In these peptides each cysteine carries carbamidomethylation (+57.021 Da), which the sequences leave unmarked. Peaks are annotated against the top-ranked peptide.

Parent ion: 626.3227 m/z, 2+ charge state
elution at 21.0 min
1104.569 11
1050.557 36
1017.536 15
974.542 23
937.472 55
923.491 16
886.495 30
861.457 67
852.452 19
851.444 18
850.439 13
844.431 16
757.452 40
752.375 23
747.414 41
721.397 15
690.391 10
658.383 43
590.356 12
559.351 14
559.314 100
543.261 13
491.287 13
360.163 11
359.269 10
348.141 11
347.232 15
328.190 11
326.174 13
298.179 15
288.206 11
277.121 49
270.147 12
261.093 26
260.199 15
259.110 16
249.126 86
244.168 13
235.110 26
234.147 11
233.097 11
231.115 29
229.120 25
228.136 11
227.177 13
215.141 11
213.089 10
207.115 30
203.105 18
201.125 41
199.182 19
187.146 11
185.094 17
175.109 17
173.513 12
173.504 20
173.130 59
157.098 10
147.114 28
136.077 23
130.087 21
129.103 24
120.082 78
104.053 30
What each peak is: 147.114: y1; 234.147: y2; 347.232: y3; 559.314: y5; 658.383: y6; 757.452: y7; 886.495: y8; 1017.536: y9; 1104.569: y10; 235.110: b2; 129.103: y1-H2O; 130.087: y1-NH3; 348.141: b3-H2O; 207.115: a2; 326.174: int PDI; 328.190: int EVV; 360.163: int MEV; 104.053: M immonium; 120.082: F immonium
Candidate: FSMEVVPDISK
Assignment confidence: 99%
Modified residues: none
Molecular formula: C56H90N12O18S
Theoretical neutral mass: 1250.6217 Da
Precursor error: +7.3 ppm
Matched intensity: 35%
Bonds covered: 9 of 10
Precursor neutral mass: 1250.631 Da
Stretches of unproven order: P7-D8

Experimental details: This one is from Saccharomyces cerevisiae. Sample details: method: nano C18 LC, Orbitrap Fusion DDA, label-free. The protease used was trypsin. Fragmentation by HCD.